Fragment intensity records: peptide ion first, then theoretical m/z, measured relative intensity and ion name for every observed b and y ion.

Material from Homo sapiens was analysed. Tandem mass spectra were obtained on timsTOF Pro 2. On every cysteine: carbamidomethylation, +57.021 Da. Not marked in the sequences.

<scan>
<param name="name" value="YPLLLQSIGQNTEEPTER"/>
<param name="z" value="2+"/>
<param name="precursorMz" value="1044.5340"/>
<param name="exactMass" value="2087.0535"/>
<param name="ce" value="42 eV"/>
<mz>374.207 405.209 487.292 502.262 600.376 631.305 728.434 760.347 861.395 928.550 975.438 1103.496 1113.630 1160.518 1328.721 1360.634 1601.777</mz>
<ab>56 100 41 80 76 80 60 60 46 56 21 35 69 53 23 68 24</ab>
<assignment>"b3" "y3" "b4" "y4" "b5" "y5" "b6" "y6" "y7" "b8" "y8" "y9" "b10" "y10" "b12" "y12" "y14"</assignment>
</scan>

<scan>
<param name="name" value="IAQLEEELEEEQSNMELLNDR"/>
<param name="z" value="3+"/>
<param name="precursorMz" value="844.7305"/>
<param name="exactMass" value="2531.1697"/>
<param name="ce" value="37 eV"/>
<mz>290.146 313.187 404.189 426.271 445.724 517.273 555.314 610.290 630.357 684.356 759.400 803.854 813.399 860.396 890.440 926.483 989.439 1004.483 1055.526 1091.515 1110.502 1174.531 1184.568 1219.574 1313.611 1348.616 1441.669 1477.659 1528.701</mz>
<ab>71 67 100 45 51 93 28 72 64 45 53 49 50 39 94 35 16 36 38 46 47 64 44 36 16 15 7 26 39</ab>
<assignment>"y2" "b3" "y3" "b4" "y7++" "y4" "b5" "y10++" "y5" "b6" "y6" "y13++" "b7" "y14++" "y7" "b8" "y16++" "y8" "b9" "y9" "y18++" "y19++" "b10" "y10" "b11" "y11" "b12" "y12" "b13"</assignment>
</scan>

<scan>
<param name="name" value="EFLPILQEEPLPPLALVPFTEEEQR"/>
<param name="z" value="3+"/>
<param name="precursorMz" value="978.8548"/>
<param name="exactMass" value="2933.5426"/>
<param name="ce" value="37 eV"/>
<mz>390.202 487.255 518.241 561.263 567.775 600.339 713.423 764.904 791.353 813.430 841.482 938.421 970.524 983.020 1035.474 1134.543 1247.627 1273.181 1309.704 1318.664 1431.748</mz>
<ab>42 42 71 39 62 45 28 46 62 62 14 18 62 54 100 29 33 20 30 44 32</ab>
<assignment>"b3" "b4" "y8++" "y4" "y9++" "b5" "b6" "y13++" "y6" "y14++" "b7" "y7" "b8" "y17++" "y8" "y9" "y10" "y22++" "b11" "y11" "y12"</assignment>
</scan>

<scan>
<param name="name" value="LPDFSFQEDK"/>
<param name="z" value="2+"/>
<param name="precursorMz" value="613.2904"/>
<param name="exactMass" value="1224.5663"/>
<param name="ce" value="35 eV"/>
<mz>262.140 391.182 473.239 519.241 560.271 666.309 707.340 753.341 835.398 900.410 1015.437 1112.490</mz>
<ab>58 22 39 54 25 100 22 51 54 87 32 38</ab>
<assignment>"y2" "y3" "b4" "y4" "b5" "y5" "b6" "y6" "b7" "y7" "y8" "y9"</assignment>
</scan>

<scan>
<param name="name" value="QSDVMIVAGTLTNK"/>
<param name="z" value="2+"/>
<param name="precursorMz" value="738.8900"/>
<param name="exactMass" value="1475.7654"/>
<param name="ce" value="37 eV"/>
<mz>261.156 331.125 362.203 430.193 475.287 561.234 576.335 633.357 674.318 704.394 773.386 803.462 844.423 916.546 1002.492 1047.587 1146.655 1216.624 1261.682 1330.667 1348.714</mz>
<ab>2 36 19 27 23 10 16 75 27 58 7 100 9 44 2 18 12 6 17 7 18</ab>
<assignment>"y2" "b3" "y3" "b4" "y4" "b5" "y5" "y6" "b6" "y7" "b7" "y8" "b8" "y9" "b10" "y10" "y11" "b12" "y12" "b13" "y13"</assignment>
</scan>

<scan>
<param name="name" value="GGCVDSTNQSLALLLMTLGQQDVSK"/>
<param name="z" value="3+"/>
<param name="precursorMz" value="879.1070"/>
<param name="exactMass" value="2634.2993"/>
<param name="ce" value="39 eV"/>
<mz>275.081 374.149 437.735 553.779 576.208 576.299 666.863 704.357 761.379 874.463 919.357 975.511 1006.389 1106.551 1119.474 1190.511 1219.635 1303.595 1332.719 1416.679 1516.840 1529.763</mz>
<ab>19 82 87 63 36 62 54 100 59 46 43 90 61 33 36 74 19 28 36 34 81 40</ab>
<assignment>"b3" "b4" "y8++" "y10++" "b6" "y5" "y12++" "y6" "y7" "y8" "b9" "y9" "b10" "y10" "b11" "b12" "y11" "b13" "y12" "b14" "y14" "b15"</assignment>
</scan>

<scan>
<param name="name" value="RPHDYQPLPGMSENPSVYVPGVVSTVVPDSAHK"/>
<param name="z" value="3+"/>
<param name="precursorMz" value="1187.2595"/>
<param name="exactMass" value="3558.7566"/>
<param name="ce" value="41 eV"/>
<mz>654.321 753.389 797.369 811.873 953.505 1034.981 1084.515 1392.748 1453.729</mz>
<ab>63 78 67 100 49 86 62 96 75</ab>
<assignment>"y6" "y7" "b6" "b14++" "y9" "b18++" "b19++" "y14" "b27++"</assignment>
</scan>

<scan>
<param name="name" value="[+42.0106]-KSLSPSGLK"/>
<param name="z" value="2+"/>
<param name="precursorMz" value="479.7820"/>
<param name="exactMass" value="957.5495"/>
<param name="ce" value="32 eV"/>
<mz>258.145 317.218 458.261 588.335 699.367 701.419</mz>
<ab>100 78 74 85 63 86</ab>
<assignment>"b2" "y3" "b4" "y6" "b7" "y7"</assignment>
</scan>

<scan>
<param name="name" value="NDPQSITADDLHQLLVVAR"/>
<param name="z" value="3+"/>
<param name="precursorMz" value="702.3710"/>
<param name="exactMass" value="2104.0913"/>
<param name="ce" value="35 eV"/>
<mz>246.156 444.293 468.293 542.221 639.862 670.461 675.380 725.904 756.352 782.446 798.520 825.962 889.992 935.578 938.518 1048.663 1349.754</mz>
<ab>55 38 100 45 79 52 49 51 34 72 43 65 8 52 17 74 30</ab>
<assignment>"y2" "y4" "y8++" "b5" "y11++" "y6" "y12++" "y13++" "b7" "y14++" "y7" "y15++" "y16++" "y8" "y17++" "y9" "y12"</assignment>
</scan>

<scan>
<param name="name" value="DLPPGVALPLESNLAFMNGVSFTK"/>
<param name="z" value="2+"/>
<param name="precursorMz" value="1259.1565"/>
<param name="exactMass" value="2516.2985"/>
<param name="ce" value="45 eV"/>
<mz>395.229 480.245 579.314 650.351 763.435 1101.540</mz>
<ab>100 32 49 39 75 43</ab>
<assignment>"y3" "b5" "b6" "b7" "b8" "y10"</assignment>
</scan>

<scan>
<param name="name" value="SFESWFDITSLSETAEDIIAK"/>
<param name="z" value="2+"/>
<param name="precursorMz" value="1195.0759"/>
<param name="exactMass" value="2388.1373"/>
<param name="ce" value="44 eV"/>
<mz>218.150 331.234 637.262 688.388 784.330 860.472 899.357 1012.441 1076.547 1113.489 1276.663 1377.711 1605.822</mz>
<ab>77 43 56 60 32 27 67 22 100 23 48 45 34</ab>
<assignment>"y2" "y3" "b5" "y6" "b6" "y8" "b7" "b8" "y10" "b9" "y12" "y13" "y15"</assignment>
</scan>